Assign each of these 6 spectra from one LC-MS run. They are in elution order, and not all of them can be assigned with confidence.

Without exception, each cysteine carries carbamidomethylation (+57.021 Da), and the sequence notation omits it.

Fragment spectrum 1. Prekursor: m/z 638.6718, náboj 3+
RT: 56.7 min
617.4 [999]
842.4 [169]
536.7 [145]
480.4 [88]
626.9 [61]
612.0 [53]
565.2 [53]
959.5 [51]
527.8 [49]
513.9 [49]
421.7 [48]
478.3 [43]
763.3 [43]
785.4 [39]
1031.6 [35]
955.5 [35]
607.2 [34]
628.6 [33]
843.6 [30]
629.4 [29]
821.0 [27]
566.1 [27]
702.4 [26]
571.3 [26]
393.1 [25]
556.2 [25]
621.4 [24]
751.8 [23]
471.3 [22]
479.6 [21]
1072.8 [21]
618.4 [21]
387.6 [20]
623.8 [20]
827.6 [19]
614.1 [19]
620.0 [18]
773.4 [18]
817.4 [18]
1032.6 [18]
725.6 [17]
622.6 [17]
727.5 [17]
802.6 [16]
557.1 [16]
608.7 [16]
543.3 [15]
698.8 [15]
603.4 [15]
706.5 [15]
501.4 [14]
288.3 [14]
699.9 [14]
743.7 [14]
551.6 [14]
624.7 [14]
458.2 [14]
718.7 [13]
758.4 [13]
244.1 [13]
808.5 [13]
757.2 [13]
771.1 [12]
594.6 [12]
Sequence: RQFAAQAN[Deamidated]AIGPWIQNK
ID confidence: probable, 95%
Mods: deamidation on N8
Chemical formula: C86H132N26O24
Precursor error: +1.5 ppm
Backbone bonds with an ion: 6 of 16
Protein match: Alpha-actinin-2 (Actn2, Q9JI91)
Taxon: Mus musculus
Order taken from the database: R1-Q6, P12-K17
Assigned peaks: 471.3 [b9-H2O 2+], 478.3 [y8 2+], 480.4 [b9 2+], 513.9 [y9 2+], 527.8 [b10-H2O 2+], 536.7 [b10 2+], 565.2 [b11 2+], 571.3 [y10 2+], 702.4 [b6], 785.4 [y6], 842.4 [y7], 843.6 [y7 13C], 955.5 [y8], 959.5 [b9]

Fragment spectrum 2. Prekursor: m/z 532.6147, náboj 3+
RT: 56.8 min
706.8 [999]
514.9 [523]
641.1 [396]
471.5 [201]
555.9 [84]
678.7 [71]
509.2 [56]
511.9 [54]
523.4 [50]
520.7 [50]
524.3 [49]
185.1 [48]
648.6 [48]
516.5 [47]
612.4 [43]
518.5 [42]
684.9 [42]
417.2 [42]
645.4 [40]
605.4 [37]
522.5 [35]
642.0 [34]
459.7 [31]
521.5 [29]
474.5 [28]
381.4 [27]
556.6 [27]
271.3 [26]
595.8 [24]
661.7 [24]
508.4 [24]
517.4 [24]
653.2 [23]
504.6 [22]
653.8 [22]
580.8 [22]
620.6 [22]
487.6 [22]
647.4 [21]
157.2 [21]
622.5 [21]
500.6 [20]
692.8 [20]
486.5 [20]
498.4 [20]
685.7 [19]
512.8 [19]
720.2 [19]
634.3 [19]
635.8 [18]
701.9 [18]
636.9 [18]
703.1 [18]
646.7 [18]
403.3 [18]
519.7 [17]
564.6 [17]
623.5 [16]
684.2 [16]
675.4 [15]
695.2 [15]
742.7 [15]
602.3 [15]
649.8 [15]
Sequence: ALMGLYN[Deamidated]GQVLCKK
ID confidence: favoured, 75%
Other contenders: ALMGLYNGQ[Deamidated]VLCKK, outside chance, 20%
Too few site-determining ions to place the modification firmly.
Protein match: Trifunctional enzyme subunit alpha, mitochondrial (Hadha, Q8BMS1)
Taxon: Mus musculus
Assigned peaks (top candidate): 185.1 [b2], 471.5 [y12 3+], 555.9 [y9 2+], 612.4 [y10 2+], 641.1 [y11 2+], 647.4 [y5], 706.8 [y12 2+]

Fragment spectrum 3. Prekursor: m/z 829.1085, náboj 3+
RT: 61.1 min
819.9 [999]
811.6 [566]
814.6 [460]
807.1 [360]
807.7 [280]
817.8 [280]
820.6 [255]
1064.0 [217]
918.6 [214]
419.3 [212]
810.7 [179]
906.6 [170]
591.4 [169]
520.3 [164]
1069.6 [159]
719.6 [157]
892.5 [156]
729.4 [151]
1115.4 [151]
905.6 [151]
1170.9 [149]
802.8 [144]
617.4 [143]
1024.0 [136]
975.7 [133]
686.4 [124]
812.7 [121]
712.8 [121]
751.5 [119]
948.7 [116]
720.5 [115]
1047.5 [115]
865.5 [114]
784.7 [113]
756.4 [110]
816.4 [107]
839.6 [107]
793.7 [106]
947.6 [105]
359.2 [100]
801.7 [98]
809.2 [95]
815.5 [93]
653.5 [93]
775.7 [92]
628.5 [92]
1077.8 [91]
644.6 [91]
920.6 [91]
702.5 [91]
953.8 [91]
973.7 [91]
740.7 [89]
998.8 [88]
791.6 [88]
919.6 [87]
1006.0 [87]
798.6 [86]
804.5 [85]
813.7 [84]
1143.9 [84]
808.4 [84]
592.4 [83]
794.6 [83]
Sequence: NYRNTQGILKDTQLHLDDALR at M+1
ID confidence: uncertain, 60%
Other contenders: none of these, uncertain, 40%
Assigned peaks: 359.2 [y3], 591.4 [y10 2+], 702.5 [y6], 814.6 [b14-H2O 2+], 816.4 [b7-H2O], 839.6 [y7], 918.6 [y16 2+], 947.6 [b8], 948.7 [b16 2+], 1006.0 [b17 2+]

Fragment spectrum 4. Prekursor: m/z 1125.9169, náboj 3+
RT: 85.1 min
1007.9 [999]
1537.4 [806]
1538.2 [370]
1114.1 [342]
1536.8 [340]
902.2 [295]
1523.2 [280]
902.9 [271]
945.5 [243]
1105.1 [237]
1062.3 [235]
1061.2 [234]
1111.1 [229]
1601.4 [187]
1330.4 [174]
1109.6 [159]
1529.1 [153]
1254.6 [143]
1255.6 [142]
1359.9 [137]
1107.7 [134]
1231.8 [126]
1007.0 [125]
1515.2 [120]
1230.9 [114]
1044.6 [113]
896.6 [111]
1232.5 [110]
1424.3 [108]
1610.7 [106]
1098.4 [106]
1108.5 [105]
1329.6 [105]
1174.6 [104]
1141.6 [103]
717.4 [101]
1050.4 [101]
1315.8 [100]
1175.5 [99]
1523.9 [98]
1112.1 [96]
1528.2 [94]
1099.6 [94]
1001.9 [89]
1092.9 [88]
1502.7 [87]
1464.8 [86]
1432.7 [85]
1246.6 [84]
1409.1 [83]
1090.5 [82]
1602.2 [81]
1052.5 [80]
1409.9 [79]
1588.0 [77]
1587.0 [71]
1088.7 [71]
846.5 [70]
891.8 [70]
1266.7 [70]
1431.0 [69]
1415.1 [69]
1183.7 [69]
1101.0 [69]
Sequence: LLEGEESRINLPIQTFSALNFRETSPEQR at M+1
ID confidence: favoured, 80%
Other contenders: LLEGEESRINLPIQ[Deamidated]TFSALNFRETSPEQR, outside chance, 5%; none of these, outside chance, 15%
The extra dalton could be deamidation or an isotope peak.
Protein match: Desmin (Des, P31001)
Taxon: Mus musculus
Assigned peaks (top candidate): 717.4 [y6], 846.5 [y7], 891.8 [y15 2+], 945.5 [y24 3+], 1050.4 [y27 3+], 1061.2 [y18 2+], 1141.6 [b10], 1174.6 [y20 2+], 1246.6 [y10-NH3], 1254.6 [b11], 1255.6 [b11 13C], 1329.6 [b23 2+], 1464.8 [b13], 1536.8 [b27 2+]

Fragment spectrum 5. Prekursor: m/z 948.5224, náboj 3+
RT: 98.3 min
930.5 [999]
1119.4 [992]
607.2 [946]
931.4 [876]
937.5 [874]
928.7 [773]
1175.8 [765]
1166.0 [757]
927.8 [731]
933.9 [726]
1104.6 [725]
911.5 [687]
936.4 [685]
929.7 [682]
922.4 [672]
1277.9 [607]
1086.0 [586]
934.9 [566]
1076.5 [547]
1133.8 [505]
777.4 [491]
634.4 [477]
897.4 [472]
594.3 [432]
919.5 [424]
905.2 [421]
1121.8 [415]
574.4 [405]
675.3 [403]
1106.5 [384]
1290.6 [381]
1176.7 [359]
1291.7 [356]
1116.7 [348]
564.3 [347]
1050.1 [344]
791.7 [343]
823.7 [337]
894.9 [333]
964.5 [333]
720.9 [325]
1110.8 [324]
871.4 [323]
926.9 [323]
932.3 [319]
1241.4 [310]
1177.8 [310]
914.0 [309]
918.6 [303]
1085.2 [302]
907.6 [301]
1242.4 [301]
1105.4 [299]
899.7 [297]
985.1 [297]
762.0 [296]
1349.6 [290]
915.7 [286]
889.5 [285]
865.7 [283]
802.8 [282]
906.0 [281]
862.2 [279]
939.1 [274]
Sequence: [Carbamyl]-VHVIDPPKIILDGLDADNTVTVIAGSK
ID confidence: favoured, 75%
Other contenders: none of these, outside chance, 25%
Assigned peaks: 574.4 [y6], 675.3 [y7], 720.9 [b13 2+], 777.4 [b14 2+], 985.1 [b18 2+], 1085.2 [b20 2+], 1104.6 [y11], 1105.4 [y11 13C], 1119.4 [y22 2+], 1175.8 [y12], 1290.6 [y13], 1291.7 [y13 13C], 1349.6 [b26 2+]

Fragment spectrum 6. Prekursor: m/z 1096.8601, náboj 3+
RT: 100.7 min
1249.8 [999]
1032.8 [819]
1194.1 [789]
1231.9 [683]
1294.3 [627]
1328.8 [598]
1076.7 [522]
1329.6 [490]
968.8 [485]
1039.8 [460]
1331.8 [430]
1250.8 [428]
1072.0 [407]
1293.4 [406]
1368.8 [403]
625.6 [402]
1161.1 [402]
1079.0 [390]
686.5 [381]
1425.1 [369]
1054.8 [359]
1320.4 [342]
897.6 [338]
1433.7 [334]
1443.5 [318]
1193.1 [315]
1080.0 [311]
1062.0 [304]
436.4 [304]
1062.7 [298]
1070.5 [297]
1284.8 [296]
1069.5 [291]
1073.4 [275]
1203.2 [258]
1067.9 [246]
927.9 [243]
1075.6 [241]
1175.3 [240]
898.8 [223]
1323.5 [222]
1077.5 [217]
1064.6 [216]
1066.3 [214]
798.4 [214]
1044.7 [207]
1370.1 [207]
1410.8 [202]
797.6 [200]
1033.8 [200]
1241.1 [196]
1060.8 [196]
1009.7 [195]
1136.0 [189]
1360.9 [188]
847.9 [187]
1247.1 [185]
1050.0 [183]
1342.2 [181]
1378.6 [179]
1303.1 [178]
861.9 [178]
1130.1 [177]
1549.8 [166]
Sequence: GSLFQVASLQDCFLQQ[Deamidated]SEPLAATSTGDFNR
ID confidence: outside chance, 35%
Other contenders: GSLFQVASLQDCFLQ[Deamidated]QSEPLAATSTGDFNR, outside chance, 25%; GSLFQVASLQDCFLQQSEPLAATSTGDFNR at M+1, outside chance, 15%; GSLFQ[Deamidated]VASLQDCFLQQSEPLAATSTGDFNR, outside chance, 5%; none of these, outside chance, 20%
Protein match: Thrombospondin-4 (Thbs4, Q9Z1T2)
Taxon: Mus musculus
Assigned peaks (top candidate): 436.4 [y3], 625.6 [y12 2+], 798.4 [y15 2+], 847.9 [b15 2+], 861.9 [y16 2+], 897.6 [y8], 898.8 [y8 13C], 968.8 [y9], 1039.8 [y10], 1072.0 [y19 2+], 1161.1 [b21 2+], 1249.8 [y12], 1250.8 [y12 13C], 1284.8 [y23-H2O 2+], 1360.9 [y13-H2O or b26-H2O 2+], 1370.1 [b26 2+ or y25-H2O 2+], 1378.6 [y13 or y25 2+]

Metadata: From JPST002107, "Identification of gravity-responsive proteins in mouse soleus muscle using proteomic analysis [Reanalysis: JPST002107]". Sample species: Mus musculus. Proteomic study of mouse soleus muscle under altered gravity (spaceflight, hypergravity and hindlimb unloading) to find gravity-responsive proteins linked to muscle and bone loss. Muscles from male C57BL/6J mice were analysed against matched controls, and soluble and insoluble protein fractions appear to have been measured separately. The digest was prepared with trypsin. Note that the data were acquired on LTQ Orbitrap Elite with CID fragmentation. The fragment scans are low resolution (about ±0.5 m/z).